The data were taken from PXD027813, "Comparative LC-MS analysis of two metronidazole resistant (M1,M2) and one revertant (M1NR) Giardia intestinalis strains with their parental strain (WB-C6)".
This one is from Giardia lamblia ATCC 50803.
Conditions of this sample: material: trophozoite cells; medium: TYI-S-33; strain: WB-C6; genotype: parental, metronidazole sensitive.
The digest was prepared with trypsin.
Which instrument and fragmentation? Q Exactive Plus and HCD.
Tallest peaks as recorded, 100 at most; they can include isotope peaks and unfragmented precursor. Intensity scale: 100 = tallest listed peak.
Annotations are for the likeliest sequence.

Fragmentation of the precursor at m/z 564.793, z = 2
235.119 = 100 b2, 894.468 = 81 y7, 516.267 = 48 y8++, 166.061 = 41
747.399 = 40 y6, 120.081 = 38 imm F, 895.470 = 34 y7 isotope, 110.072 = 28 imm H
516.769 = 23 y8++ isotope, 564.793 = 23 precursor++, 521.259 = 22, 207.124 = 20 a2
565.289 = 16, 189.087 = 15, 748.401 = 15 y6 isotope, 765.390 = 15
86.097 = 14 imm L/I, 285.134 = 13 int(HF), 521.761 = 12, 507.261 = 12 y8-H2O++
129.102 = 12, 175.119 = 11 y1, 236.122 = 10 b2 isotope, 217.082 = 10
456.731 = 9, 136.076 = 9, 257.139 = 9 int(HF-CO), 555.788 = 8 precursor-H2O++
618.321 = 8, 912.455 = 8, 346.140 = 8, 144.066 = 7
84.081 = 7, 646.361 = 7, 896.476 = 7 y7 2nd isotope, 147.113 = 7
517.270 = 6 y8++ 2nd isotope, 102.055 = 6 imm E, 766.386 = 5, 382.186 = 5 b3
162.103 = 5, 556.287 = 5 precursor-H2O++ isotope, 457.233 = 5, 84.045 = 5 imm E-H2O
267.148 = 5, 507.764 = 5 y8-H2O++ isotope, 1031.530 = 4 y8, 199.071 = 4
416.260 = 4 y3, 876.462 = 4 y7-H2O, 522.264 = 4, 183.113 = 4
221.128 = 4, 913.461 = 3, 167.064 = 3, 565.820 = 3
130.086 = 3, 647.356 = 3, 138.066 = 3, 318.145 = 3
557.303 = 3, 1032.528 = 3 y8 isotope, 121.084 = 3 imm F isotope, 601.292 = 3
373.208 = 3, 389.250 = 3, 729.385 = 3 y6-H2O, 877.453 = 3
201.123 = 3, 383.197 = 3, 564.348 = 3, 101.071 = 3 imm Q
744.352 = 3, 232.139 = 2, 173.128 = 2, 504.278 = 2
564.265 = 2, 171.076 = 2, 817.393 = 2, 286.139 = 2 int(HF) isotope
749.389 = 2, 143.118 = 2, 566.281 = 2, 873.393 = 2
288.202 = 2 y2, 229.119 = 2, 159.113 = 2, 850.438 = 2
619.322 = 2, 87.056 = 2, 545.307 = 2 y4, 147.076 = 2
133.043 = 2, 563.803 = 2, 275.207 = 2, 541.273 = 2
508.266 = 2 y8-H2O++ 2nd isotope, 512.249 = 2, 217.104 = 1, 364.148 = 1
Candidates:
1. PHFTTEQIR (confidence 0.99)
Modified residues: none | Calculated monoisotopic mass: 1127.5724 Da | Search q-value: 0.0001 | Protein's organism: Giardia intestinalis | Neutral mass: 1127.571 Da | Stretches of unproven order: none
Probably mixed in: DTFFNDNKK, charge 2, m/z 564.77; its peaks: y1 (147.113) | b2 (217.082) | y2 (275.207) | b3 (364.148) | y3 (389.250) | y4 (504.278) | y5 (618.321) | y6 (765.390) | y7 (912.455)